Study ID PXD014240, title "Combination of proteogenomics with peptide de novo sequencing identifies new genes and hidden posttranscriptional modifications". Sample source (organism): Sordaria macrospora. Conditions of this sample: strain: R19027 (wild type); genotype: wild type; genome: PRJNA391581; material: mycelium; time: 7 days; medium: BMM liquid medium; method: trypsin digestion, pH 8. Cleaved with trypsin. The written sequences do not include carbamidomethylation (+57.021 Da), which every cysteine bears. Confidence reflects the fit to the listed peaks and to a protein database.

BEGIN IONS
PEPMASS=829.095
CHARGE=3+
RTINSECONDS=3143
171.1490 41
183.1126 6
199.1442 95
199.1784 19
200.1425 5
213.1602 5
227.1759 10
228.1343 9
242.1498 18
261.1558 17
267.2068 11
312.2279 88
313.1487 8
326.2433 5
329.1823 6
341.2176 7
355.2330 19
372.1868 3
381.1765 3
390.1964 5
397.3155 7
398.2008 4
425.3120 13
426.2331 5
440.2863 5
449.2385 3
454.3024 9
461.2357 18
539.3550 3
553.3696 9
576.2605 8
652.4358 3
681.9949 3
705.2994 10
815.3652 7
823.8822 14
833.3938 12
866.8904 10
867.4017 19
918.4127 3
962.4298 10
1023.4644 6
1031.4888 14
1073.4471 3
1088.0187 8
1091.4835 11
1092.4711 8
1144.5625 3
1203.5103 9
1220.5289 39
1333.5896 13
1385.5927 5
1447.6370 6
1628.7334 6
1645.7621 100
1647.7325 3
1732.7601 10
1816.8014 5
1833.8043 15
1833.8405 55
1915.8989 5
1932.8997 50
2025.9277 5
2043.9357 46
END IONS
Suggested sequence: VVLIQVTSPTNIEEEKEDAENK (almost certain, 99%)
Modifications: none; Molecular formula: C106H177N27O41; Monoisotopic mass: 2484.2595 Da; Cleavages seen: 18 of 21; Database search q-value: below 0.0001; Taxon: Sordaria macrospora; Order not fixed by the main ion series: P9-T10, N21-K22
Annotated peaks: 171.1490 is a2, 199.1442 is b2, 199.1784 is internal-LI-CO, 213.1602 is internal-VL, 227.1759 is internal-LI, 228.1343 is internal-QV, 242.1498 is internal-IQ, 261.1558 is y2, 312.2279 is b3, 313.1487 is internal-PTN, 326.2433 is internal-VLI, 329.1823 is internal-QVT, 341.2176 is internal-IQV, 355.2330 is internal-LIQ, 372.1868 is y3-H2O, 390.1964 is y3, 397.3155 is a4, 425.3120 is b4, 426.2331 is internal-PTNI, 454.3024 is internal-VLIQ, 461.2357 is y4, 553.3696 is b5, 576.2605 is y5, 652.4358 is b6, 705.2994 is y6, 833.3938 is y7, 866.8904 is y15++, 962.4298 is y8, 1091.4835 is y9, 1203.5103 is y10-NH3, 1220.5289 is y10, 1333.5896 is y11, 1447.6370 is y12, 1628.7334 is y14-NH3, 1645.7621 is y14, 1732.7601 is y15, 1816.8014 is y16-NH3, 1833.8405 is y16, 1915.8989 is y17-NH3, 1932.8997 is y17, 2043.9357 is y18-NH3